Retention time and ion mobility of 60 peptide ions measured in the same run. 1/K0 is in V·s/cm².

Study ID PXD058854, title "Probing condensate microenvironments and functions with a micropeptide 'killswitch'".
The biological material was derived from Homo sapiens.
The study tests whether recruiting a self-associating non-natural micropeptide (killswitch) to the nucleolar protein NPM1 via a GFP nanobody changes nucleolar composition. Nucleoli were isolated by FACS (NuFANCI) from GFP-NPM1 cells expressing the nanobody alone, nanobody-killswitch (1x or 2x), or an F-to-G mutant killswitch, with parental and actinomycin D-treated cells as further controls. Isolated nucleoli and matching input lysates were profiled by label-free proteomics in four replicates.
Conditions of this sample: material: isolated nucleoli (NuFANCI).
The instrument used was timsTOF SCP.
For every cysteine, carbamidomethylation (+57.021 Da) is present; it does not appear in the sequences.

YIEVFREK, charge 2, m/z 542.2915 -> 1/K0 0.877, RT 25.0 min
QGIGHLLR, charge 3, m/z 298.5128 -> 1/K0 0.651, RT 18.7 min
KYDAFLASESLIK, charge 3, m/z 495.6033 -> 1/K0 0.806, RT 39.3 min
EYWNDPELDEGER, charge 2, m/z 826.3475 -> 1/K0 1.030, RT 31.3 min
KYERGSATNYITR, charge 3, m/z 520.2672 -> 1/K0 0.753, RT 14.4 min
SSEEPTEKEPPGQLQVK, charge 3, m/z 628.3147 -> 1/K0 0.825, RT 19.0 min
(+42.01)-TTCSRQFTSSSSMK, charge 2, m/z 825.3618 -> 1/K0 1.068, RT 18.9 min
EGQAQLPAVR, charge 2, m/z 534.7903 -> 1/K0 0.830, RT 21.2 min
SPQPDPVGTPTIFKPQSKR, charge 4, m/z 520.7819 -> 1/K0 0.797, RT 28.6 min
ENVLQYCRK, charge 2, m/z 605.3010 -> 1/K0 0.905, RT 17.4 min
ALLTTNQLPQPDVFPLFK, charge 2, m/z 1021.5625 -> 1/K0 1.216, RT 59.4 min
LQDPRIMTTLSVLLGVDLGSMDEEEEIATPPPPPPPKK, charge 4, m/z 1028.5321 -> 1/K0 1.140, RT 62.5 min
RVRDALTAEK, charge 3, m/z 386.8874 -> 1/K0 0.737, RT 11.5 min
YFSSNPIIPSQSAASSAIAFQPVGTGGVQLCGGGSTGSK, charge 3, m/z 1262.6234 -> 1/K0 1.160, RT 49.8 min
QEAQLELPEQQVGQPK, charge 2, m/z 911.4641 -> 1/K0 1.095, RT 30.8 min
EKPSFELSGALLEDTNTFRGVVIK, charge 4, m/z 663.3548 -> 1/K0 0.926, RT 50.5 min
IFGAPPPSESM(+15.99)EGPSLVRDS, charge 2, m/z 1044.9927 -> 1/K0 1.175, RT 40.6 min
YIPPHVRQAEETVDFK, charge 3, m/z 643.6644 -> 1/K0 0.885, RT 27.4 min
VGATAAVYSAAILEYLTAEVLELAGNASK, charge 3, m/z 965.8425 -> 1/K0 1.194, RT 65.7 min
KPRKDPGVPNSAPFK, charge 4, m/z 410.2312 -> 1/K0 0.726, RT 15.8 min
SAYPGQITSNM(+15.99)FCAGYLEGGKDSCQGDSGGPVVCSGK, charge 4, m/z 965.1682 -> 1/K0 1.123, RT 42.1 min
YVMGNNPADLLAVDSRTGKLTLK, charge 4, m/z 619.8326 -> 1/K0 0.860, RT 43.3 min
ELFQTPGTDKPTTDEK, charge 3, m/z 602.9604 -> 1/K0 0.789, RT 24.3 min
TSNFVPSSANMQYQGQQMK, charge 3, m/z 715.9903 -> 1/K0 0.910, RT 30.1 min
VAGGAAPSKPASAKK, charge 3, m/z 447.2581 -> 1/K0 0.736, RT 10.6 min
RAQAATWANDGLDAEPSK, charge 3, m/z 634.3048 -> 1/K0 0.842, RT 24.5 min
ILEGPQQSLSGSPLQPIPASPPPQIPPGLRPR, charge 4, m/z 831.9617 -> 1/K0 1.019, RT 47.0 min
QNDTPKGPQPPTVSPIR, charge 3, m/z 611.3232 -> 1/K0 0.843, RT 25.4 min
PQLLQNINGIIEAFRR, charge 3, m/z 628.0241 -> 1/K0 0.892, RT 58.5 min
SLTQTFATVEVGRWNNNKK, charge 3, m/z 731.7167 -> 1/K0 0.963, RT 35.7 min
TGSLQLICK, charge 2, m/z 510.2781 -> 1/K0 0.823, RT 27.5 min
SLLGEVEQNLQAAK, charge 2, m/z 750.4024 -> 1/K0 1.043, RT 47.7 min
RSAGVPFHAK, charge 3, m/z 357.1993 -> 1/K0 0.695, RT 13.2 min
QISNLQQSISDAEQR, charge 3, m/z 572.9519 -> 1/K0 0.850, RT 30.0 min
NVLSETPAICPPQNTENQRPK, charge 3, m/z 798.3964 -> 1/K0 0.913, RT 29.9 min
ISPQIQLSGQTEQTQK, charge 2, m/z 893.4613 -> 1/K0 1.090, RT 26.9 min
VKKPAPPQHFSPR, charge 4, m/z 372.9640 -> 1/K0 0.705, RT 13.2 min
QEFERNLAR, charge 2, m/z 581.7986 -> 1/K0 0.888, RT 15.5 min
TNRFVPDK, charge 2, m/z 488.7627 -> 1/K0 0.801, RT 13.8 min
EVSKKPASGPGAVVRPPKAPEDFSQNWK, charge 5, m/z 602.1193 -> 1/K0 0.922, RT 28.8 min
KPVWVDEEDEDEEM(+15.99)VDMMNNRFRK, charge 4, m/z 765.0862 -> 1/K0 0.926, RT 41.4 min
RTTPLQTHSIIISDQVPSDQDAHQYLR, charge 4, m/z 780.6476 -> 1/K0 0.976, RT 34.2 min
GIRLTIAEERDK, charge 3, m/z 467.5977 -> 1/K0 0.773, RT 22.5 min
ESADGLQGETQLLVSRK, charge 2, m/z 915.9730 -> 1/K0 1.143, RT 32.3 min
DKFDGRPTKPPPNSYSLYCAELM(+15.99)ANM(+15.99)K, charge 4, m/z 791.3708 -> 1/K0 0.895, RT 39.6 min
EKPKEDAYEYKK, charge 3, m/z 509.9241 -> 1/K0 0.774, RT 11.1 min
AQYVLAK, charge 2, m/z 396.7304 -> 1/K0 0.769, RT 17.8 min
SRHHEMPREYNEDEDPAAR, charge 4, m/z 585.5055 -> 1/K0 0.831, RT 12.6 min
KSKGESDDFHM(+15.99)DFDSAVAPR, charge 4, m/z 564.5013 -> 1/K0 0.785, RT 30.4 min
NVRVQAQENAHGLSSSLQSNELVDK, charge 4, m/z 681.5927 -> 1/K0 0.938, RT 28.5 min
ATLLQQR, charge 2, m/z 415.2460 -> 1/K0 0.754, RT 17.6 min
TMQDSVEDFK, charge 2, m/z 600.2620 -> 1/K0 0.906, RT 24.5 min
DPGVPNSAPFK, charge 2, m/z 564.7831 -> 1/K0 0.855, RT 26.0 min
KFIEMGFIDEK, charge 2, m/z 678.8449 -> 1/K0 0.956, RT 21.4 min
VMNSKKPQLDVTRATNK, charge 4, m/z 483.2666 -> 1/K0 0.766, RT 15.1 min
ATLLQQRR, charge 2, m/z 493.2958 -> 1/K0 0.844, RT 14.0 min
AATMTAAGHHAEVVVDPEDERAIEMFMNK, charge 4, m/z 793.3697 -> 1/K0 1.031, RT 42.0 min
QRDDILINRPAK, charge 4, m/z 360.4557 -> 1/K0 0.689, RT 17.6 min
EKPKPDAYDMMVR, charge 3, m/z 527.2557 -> 1/K0 0.805, RT 22.7 min
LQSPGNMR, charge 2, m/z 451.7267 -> 1/K0 0.774, RT 14.5 min